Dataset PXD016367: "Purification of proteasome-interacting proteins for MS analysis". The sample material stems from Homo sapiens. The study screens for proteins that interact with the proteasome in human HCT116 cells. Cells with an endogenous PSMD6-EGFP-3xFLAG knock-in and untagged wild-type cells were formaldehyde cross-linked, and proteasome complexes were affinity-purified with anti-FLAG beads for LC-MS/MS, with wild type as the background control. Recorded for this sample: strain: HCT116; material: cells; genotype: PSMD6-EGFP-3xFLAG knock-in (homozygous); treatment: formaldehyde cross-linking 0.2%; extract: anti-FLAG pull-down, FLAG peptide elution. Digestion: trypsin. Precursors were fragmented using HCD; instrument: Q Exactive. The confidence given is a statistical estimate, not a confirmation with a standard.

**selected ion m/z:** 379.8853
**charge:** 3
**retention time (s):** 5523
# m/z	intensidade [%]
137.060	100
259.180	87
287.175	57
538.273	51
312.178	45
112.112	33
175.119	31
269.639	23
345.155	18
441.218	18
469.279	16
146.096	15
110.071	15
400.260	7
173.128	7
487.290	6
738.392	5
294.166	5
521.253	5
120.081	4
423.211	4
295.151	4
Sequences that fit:
  [Delta:H(2)C(2)]-FLLSLPEHR [90%]
Modifications: an acetaldehyde adduct on the N-terminus; Theoretical neutral mass: 1136.6342 Da; Precursor error: -0.1 ppm; Bonds covered: 7 of 8; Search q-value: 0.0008; Organism: Homo sapiens; Measured neutral mass: 1136.634 Da; Order not fixed by the main ion series: F1-L2
Marked peaks: [(110.071, "immonium H"), (120.081, "immonium F"), (146.096, "a1+"), (175.119, "y1+"), (259.180, "a2+"), (269.639, "y4++"), (287.175, "b2+"), (294.166, "y2-H2O+"), (295.151, "y2-NH3+"), (312.178, "y2+"), (400.260, "b3+"), (423.211, "y3-H2O+"), (441.218, "y3+"), (469.279, "b4-H2O+"), (487.290, "b4+"), (538.273, "y4+"), (738.392, "y6+")]